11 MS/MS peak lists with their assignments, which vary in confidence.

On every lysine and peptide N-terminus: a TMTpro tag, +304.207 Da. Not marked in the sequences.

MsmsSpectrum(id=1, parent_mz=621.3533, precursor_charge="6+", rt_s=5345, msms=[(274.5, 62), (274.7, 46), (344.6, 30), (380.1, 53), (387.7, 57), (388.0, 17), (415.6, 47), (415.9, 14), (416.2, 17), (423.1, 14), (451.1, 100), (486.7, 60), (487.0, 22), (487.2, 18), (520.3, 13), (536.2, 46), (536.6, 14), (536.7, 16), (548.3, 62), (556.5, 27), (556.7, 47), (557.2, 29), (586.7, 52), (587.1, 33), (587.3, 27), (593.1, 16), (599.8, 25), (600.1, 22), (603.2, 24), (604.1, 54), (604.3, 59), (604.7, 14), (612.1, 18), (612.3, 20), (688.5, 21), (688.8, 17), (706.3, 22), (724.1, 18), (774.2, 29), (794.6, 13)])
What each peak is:
  451.1 y1 +K
  548.3 y2 +P
  274.7 y2^2+
  774.2 y4 +PE
  387.7 y4^2+
Call: AVAAAAAAAVTPAAIAAATTTLAQEEPVAAPEPK
Assignment confidence: 0.60
Also possible: none of these (confidence 0.40)

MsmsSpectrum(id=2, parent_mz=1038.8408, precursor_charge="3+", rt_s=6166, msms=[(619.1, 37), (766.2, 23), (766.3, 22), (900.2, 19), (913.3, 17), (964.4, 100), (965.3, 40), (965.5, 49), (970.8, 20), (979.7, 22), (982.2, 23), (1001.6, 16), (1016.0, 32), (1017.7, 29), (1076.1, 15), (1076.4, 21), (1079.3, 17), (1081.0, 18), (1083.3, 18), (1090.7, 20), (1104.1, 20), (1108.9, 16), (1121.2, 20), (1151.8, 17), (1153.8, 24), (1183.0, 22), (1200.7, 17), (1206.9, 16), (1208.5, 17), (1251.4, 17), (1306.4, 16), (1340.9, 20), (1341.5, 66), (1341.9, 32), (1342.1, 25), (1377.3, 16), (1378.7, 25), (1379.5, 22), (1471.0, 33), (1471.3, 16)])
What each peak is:
  619.1 y5
  766.2 y6 +F
  913.3 y7 +F
  1306.4 y10 +MM[Oxidation]D
  1377.3 y11 +A
  1076.4 y18^2+
  964.4 b6
  1208.5 b8 +PF
  1378.7 b10 +GI
  1341.5 b21^2+
  1471.0 b23^2+ +QM
  965.3 b6 isotope
  1379.5 b10 isotope
Call: LYVGNIPFGITEEAMM[Oxidation]DFFNAQMR
Assignment confidence: 0.60
Also possible: LYVGNIPFGITEEAM[Oxidation]MDFFNAQMR (confidence 0.30)
Same sequence; the site is what is uncertain.

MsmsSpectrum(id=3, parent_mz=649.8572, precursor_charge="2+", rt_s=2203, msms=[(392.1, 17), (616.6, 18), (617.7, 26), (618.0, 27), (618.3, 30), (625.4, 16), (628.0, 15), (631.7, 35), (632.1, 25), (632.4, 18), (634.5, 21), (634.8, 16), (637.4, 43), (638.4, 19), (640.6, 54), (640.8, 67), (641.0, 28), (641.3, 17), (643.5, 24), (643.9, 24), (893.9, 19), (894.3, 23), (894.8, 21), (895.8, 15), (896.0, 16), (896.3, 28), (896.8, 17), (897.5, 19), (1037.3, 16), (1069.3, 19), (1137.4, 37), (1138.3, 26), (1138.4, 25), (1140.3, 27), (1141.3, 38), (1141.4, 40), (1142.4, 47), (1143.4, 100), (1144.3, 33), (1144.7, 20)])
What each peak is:
  392.1 b1 +S
  640.8 precursor-H2O^2+
Call: SISMSVAGSR
Assignment confidence: 0.60
Also possible: none of these (confidence 0.40)

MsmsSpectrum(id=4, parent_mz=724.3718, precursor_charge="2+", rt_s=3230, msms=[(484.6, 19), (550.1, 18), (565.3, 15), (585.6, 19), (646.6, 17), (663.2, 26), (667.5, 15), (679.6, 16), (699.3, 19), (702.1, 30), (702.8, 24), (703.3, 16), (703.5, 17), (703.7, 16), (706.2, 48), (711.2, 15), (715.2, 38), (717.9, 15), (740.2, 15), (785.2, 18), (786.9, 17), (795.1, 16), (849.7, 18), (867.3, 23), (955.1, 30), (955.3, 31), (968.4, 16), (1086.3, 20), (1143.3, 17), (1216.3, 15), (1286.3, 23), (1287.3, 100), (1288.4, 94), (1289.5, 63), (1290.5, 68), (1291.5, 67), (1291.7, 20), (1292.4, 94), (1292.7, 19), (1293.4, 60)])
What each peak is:
  785.2 y7
  955.3 y9 +GL
  1086.3 y10 +M
  550.1 b3 +GMG
  663.2 b4 +L
  867.3 b6 +GF
  968.4 b7 +T
  711.2 y6-NH3
  715.2 precursor-H2O^2+
Call: GMGLGFTSSMR
Assignment confidence: 0.99
Also possible: none
Modifications: only the fixed ones | Monoisotopic mass: 1446.7284 Da | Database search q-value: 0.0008

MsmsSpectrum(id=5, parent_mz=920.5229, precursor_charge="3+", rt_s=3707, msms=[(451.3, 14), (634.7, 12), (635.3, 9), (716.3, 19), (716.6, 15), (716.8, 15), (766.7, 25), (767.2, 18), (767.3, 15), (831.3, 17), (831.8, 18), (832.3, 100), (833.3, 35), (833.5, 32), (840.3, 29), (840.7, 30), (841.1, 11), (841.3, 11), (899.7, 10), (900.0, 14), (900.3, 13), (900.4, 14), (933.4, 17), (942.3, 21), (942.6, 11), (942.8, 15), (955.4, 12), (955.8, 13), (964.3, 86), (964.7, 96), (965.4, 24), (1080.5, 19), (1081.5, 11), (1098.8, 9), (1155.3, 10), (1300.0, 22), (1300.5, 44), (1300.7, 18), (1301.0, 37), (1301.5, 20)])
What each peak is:
  451.3 y1 +K
  933.4 y6
  1080.5 y7 +F
  634.7 b7^2+
  716.3 b8^2+ +Y
  766.7 b9^2+ +T
  840.7 b10^2+ +F
  964.7 b12^2+ +FT
  1098.8 b15^2+ +PGN
  1155.3 b16^2+ +L
  831.3 b10-H2O^2+
  955.4 b12-H2O^2+
  832.3 y5 or y12^2+
  1081.5 y7 isotope
Call: STNKGTAYTFFTPGNLK
Assignment confidence: 0.99
Also possible: none
Modifications: only the fixed ones | Monoisotopic mass: 2758.5476 Da | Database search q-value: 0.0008

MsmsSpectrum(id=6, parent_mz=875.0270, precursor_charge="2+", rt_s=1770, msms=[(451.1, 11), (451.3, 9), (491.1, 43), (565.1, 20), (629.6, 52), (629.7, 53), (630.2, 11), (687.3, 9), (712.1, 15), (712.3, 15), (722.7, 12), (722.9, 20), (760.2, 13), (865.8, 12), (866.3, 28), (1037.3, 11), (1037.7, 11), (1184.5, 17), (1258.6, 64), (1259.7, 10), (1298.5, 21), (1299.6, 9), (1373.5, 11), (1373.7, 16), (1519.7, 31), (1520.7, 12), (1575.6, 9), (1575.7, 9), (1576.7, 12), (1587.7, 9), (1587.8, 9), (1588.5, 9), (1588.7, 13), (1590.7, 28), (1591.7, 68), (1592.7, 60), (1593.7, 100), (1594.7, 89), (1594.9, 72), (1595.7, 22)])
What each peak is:
  451.1 y1 +K
  565.1 y2 +N
  712.3 y3 +F
  1258.6 y5 +NK
  629.7 y5^2+
  1373.7 y6 +D
  687.3 y6^2+
  491.1 b2 +AD
  1037.3 b4 +NK
  1184.5 b5 +F
  1298.5 b6 +N
  865.8 precursor-H2O^2+
  1259.7 y5 isotope
  1299.6 b6 isotope
Call: ADNKFNK
Assignment confidence: 0.98
Also possible: none
Modifications: only the fixed ones | Monoisotopic mass: 1748.0403 Da | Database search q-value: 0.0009

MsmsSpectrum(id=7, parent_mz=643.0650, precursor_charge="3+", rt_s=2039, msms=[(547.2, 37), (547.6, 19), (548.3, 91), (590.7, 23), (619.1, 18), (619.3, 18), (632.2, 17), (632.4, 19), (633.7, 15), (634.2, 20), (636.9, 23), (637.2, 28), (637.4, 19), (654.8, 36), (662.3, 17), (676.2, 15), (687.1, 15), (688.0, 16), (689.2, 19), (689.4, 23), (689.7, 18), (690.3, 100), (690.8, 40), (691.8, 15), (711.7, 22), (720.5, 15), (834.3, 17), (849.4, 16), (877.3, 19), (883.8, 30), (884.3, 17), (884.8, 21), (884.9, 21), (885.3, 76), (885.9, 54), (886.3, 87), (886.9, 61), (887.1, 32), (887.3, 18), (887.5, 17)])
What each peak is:
  548.3 y2 +PK
  619.3 y3 +A
  547.2 b4^2+
  654.8 b6^2+ +SQ
  690.3 b7^2+ +A
  637.2 precursor-H2O^3+
Call: KLNESQAPK
Assignment confidence: 0.95
Also possible: none
Modifications: only the fixed ones | Monoisotopic mass: 1926.1720 Da | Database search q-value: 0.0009

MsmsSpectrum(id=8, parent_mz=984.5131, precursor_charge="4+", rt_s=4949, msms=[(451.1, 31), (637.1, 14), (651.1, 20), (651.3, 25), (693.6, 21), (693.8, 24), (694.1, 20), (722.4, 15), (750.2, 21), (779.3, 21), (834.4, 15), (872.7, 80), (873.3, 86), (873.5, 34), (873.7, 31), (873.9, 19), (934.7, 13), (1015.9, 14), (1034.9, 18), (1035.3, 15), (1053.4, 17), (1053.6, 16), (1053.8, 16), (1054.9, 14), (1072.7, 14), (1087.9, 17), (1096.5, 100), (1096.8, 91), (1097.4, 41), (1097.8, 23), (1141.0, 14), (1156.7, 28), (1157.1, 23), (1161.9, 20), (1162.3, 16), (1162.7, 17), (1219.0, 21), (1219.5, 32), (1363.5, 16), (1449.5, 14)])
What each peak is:
  451.1 y1 +K
  651.3 y3 +SL
  779.3 y4 +Q
  1096.5 y7 +GFI
  1161.9 y17^2+
  1219.0 y18^2+ +N
  834.4 b5
  637.1 b8^2+ +FYE
  693.8 b9^2+ +I
  750.2 b10^2+ +L
  872.7 b12^2+ +NM
  1034.9 b15^2+ +PNL
  1156.7 b17^2+ +NE
  1363.5 b20^2+ +EQR
Call: DQQSAFYEILNMPNLNEEQRNGFIQSLK
Assignment confidence: 0.90
Also possible: none
Modifications: only the fixed ones | Monoisotopic mass: 3934.0180 Da | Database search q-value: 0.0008

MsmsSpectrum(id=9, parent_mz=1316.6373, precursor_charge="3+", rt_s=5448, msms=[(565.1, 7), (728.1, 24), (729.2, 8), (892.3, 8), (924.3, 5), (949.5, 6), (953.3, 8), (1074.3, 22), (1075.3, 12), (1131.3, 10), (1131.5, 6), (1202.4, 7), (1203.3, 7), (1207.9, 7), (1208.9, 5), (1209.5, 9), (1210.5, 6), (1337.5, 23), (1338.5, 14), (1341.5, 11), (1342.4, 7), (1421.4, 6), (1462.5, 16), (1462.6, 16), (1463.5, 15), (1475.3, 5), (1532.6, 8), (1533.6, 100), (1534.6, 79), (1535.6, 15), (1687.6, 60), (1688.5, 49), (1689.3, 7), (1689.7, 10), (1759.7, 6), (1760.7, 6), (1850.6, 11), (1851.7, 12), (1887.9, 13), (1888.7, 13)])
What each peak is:
  1074.3 y8
  1202.4 y9 +Q
  1462.6 y11 +PY
  1687.6 y13 +PQ
  1850.6 y14 +Y
  892.3 b5
  949.5 b6 +G
  1209.5 b8 +PY
  1337.5 b9 +Q
  1533.6 b11 +PV
  1759.7 b13 +PE
  1887.9 b14 +Q
  1131.3 b17^2+ +PLY
  1075.3 y8 isotope
  1210.5 b8 isotope
  1338.5 b9 isotope
  1463.5 y11 isotope
  1534.6 b11 isotope
  1688.5 y13 isotope
  1760.7 b13 isotope
  1851.7 y14 isotope
  1888.7 b14 isotope
Call: FGYGYGPYQPVPEQPLYPQPYQPQYQQYTF
Assignment confidence: 0.90
Also possible: none
Modifications: only the fixed ones | Monoisotopic mass: 3946.8844 Da | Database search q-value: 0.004

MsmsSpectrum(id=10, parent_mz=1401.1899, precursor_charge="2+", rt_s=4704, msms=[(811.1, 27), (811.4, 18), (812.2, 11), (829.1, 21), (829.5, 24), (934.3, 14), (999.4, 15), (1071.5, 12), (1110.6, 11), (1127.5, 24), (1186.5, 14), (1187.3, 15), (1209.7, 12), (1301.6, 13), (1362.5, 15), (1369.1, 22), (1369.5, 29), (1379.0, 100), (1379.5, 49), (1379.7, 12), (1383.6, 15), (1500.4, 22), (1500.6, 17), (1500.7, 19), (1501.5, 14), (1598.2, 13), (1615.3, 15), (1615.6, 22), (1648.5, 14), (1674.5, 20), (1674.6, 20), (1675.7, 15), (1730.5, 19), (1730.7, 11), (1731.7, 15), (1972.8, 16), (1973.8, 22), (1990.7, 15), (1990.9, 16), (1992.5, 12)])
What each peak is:
  829.5 y4
  999.4 y6 +GI
  1127.5 y7 +Q
  1500.4 y10 +EED
  1615.6 y11 +D
  1730.5 y12 +D
  1990.9 y14 +FL
  811.1 b4
  1071.5 b6 +FL
  1186.5 b7 +D
  1301.6 b8 +D
  1674.5 b11 +EED
  1972.8 b14 +QGI
  1973.8 y14-NH3
Call: DYLDFLDDEEDQGIYQSK
Assignment confidence: 0.90
Also possible: none
Modifications: only the fixed ones | Monoisotopic mass: 2800.3576 Da | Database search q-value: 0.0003

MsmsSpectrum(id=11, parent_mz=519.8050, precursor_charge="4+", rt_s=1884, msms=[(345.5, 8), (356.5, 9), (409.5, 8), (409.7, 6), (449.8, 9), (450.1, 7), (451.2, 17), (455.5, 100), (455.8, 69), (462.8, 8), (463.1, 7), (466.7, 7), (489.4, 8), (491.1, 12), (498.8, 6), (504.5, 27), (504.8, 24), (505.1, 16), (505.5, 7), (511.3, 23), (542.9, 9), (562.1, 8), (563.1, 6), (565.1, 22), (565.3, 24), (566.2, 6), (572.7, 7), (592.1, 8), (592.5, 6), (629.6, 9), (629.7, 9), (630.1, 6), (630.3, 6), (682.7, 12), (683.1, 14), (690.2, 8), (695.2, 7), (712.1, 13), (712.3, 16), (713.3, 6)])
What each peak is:
  451.2 y1 +K
  565.3 y2 +N
  712.3 y3 +F
  629.7 y5^2+ +NK
  491.1 b2 +AD
  690.2 b4 +AQ
  409.5 b5^2+ +Q
  466.7 b6^2+ +N
  682.7 b7^2+ +K
  566.2 y2 isotope
  713.3 y3 isotope
Call: ADAQQNKFNK
Assignment confidence: 0.99
Also possible: none
Modifications: only the fixed ones | Monoisotopic mass: 2075.1945 Da | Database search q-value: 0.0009

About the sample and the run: Species sampled: Homo sapiens. Proteins were proteolysed with trypsin. Note that the data were acquired on Orbitrap Fusion Lumos with CID fragmentation. Fragments were measured at unit resolution, so match them within 0.5 m/z.